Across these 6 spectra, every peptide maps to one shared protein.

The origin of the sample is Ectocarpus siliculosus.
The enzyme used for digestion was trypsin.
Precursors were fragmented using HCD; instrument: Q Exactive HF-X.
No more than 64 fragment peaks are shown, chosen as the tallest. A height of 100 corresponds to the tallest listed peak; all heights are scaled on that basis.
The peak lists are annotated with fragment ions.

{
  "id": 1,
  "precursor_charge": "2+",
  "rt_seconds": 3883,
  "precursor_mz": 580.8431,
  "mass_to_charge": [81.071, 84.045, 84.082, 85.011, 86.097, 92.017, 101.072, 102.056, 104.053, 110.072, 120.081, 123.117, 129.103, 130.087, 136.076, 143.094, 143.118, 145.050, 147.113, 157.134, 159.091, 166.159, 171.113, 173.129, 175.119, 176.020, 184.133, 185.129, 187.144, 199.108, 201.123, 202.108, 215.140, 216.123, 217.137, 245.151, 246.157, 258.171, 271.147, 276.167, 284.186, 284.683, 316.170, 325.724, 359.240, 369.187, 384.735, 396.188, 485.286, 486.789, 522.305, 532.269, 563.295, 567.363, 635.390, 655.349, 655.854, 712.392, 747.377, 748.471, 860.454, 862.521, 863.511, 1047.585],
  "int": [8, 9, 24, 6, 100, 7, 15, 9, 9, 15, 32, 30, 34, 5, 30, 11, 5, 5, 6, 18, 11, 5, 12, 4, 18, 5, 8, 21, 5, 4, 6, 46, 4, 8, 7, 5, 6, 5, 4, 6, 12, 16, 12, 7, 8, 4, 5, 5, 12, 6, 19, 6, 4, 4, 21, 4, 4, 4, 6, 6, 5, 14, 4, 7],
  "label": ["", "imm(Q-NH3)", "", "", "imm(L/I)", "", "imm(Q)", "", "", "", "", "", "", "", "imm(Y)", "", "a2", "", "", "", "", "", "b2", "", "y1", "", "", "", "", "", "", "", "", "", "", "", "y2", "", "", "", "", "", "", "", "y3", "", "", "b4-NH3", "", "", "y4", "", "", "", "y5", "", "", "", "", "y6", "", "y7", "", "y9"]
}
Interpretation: LGQNLLYLAR
Confidence: confident

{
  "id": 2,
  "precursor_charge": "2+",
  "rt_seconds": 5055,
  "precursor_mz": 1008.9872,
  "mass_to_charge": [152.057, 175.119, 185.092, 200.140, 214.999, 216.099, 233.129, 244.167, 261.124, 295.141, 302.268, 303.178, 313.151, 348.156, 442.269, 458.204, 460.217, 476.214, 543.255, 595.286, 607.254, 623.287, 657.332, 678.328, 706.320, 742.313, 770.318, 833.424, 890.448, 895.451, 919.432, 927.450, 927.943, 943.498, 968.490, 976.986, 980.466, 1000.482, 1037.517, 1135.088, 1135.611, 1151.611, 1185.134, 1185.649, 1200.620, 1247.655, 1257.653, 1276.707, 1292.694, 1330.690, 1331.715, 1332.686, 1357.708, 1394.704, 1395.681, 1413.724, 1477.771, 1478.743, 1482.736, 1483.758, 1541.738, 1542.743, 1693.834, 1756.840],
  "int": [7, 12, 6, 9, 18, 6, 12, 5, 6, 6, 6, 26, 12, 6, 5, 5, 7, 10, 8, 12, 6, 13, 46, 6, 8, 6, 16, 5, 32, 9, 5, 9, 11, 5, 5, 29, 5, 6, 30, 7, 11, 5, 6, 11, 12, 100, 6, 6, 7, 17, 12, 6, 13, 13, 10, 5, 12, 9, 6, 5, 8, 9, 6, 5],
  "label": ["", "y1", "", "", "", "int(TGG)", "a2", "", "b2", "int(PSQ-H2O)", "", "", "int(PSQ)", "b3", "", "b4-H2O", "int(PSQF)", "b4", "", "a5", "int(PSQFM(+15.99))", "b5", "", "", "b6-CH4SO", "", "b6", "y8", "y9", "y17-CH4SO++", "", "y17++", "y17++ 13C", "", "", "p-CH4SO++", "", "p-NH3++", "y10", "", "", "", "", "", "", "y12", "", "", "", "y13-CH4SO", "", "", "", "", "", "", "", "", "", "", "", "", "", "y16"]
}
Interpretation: YPSQFM(+15.99)PIFGGSTGGWLR
Confidence: confident

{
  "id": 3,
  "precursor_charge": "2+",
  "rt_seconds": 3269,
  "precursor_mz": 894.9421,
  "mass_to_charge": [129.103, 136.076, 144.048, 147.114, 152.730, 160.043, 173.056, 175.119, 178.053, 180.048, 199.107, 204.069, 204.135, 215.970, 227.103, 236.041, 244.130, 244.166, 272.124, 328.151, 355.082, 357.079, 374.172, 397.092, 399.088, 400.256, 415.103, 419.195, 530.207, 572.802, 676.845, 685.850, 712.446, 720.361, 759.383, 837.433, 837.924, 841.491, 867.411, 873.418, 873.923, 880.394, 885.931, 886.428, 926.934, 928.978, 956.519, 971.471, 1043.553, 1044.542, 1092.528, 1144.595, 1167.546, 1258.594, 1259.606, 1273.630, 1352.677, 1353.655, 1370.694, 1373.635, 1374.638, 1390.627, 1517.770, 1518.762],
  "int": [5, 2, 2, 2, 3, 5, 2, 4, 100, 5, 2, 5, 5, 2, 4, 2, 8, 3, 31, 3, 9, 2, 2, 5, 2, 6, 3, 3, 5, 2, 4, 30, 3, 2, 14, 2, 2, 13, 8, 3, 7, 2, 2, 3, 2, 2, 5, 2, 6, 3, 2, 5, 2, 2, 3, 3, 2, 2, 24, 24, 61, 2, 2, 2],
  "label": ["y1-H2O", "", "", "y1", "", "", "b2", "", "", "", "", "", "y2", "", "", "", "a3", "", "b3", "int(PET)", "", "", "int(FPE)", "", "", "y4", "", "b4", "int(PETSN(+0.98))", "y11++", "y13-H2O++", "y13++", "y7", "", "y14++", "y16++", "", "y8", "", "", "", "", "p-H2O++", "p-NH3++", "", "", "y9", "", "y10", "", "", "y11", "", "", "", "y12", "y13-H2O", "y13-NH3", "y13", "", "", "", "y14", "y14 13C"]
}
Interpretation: DGVFPETSN(+0.98)EGRVPVGK
Confidence: confident

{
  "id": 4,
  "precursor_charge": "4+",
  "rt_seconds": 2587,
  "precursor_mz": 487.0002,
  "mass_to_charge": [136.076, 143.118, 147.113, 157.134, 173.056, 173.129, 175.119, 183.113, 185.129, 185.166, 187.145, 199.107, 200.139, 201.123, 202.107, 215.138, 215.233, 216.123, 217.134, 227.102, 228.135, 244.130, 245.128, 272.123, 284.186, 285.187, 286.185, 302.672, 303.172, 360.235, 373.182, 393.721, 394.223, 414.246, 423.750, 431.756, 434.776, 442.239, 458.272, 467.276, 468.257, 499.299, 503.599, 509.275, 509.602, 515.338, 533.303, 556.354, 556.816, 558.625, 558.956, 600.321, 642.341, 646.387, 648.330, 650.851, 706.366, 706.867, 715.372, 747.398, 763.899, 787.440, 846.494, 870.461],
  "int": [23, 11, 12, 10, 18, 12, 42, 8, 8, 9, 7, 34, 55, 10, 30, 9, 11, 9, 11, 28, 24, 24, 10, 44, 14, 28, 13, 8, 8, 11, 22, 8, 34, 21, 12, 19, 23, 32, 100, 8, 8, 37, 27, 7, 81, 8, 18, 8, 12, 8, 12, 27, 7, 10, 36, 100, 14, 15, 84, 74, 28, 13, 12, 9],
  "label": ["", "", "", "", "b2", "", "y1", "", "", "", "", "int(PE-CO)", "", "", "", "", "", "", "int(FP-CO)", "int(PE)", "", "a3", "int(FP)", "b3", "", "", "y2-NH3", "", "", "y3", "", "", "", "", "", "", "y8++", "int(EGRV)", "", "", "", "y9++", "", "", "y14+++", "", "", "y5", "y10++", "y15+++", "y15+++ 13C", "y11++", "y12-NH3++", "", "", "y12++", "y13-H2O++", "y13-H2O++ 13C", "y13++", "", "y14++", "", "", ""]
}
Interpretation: DGVFPETSN(+0.98)EGRVPVGKR
Confidence: confident

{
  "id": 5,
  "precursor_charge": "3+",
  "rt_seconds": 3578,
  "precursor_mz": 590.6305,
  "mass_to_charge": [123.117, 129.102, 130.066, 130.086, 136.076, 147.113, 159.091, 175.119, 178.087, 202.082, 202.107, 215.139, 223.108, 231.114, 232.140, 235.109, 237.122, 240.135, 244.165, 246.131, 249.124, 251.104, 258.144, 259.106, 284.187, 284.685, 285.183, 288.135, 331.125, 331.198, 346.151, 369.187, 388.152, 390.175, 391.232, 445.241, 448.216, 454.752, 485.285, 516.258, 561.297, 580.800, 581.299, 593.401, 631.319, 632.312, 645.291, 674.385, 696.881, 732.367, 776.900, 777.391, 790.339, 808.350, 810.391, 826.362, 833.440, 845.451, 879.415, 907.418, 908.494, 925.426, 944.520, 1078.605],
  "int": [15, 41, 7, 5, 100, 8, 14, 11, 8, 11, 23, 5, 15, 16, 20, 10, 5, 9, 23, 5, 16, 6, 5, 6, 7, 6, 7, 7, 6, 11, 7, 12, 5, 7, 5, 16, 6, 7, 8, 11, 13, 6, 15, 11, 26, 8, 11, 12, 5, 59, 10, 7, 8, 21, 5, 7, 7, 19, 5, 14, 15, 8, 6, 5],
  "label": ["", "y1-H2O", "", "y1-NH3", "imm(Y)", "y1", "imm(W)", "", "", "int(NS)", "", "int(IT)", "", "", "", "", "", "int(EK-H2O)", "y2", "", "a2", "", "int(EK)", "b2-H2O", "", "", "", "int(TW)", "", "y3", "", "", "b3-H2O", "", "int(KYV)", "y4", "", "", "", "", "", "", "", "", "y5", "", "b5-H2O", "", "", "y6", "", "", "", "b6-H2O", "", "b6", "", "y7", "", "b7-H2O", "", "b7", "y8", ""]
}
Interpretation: EFEEKYVITWNSPK
Confidence: confident

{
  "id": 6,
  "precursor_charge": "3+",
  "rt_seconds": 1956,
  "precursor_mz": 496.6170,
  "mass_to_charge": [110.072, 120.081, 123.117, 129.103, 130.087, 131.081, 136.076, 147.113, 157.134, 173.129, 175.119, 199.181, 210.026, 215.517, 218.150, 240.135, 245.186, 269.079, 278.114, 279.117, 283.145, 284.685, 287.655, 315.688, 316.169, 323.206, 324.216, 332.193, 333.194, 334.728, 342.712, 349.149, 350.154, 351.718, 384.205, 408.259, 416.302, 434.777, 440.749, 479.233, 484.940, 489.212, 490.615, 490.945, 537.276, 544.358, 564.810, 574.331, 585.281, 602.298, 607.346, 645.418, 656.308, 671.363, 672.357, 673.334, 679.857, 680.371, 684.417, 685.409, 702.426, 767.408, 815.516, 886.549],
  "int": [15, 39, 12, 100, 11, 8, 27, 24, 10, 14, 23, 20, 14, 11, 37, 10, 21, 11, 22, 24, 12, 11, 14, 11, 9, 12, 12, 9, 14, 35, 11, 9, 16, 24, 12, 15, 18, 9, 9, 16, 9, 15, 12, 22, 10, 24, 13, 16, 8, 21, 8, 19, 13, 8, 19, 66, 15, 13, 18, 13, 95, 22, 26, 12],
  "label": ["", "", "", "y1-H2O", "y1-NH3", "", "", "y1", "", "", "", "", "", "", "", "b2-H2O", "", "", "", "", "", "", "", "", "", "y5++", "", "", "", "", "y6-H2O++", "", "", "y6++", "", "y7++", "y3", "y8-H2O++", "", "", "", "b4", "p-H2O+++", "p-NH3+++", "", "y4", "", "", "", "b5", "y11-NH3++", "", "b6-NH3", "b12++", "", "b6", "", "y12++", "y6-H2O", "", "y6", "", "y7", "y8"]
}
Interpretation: KEQCLALGTQLRK
Confidence: confident

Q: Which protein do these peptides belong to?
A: Photosystem I reaction center subunit II (psaD, D1J785).

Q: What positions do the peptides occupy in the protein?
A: YPSQFMPIFGGSTGGWLR (4-21), EFEEKYVITWNSPK (24-37), LGQNLLYLAR (53-62), KEQCLALGTQLRK (63-75), DGVFPETSNEGRVPVGK (99-115), DGVFPETSNEGRVPVGKR (99-116).

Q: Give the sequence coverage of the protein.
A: Coverage: 73 of 132 residues, 55%.